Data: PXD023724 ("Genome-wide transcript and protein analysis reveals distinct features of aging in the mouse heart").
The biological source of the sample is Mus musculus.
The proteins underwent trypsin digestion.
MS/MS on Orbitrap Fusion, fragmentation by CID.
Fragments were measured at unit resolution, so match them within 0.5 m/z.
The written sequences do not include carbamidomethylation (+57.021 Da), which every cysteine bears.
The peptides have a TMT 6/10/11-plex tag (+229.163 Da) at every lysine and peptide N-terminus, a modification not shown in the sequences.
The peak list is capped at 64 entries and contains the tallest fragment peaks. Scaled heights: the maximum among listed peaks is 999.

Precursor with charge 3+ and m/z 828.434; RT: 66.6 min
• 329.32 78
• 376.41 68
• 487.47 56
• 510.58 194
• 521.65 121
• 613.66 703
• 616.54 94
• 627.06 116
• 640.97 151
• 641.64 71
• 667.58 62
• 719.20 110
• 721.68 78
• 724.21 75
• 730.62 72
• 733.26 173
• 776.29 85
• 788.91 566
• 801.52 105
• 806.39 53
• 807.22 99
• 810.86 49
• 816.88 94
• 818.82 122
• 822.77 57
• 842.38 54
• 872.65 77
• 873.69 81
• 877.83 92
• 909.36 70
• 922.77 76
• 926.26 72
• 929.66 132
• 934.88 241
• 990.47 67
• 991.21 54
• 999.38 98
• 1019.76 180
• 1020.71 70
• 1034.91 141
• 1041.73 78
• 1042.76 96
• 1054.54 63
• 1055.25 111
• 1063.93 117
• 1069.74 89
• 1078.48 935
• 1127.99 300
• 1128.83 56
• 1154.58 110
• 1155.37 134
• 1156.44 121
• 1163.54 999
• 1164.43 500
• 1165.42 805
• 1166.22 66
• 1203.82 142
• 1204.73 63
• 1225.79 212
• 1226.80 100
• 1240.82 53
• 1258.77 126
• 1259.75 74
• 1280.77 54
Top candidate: unknown
Observed mass: 2482.280 Da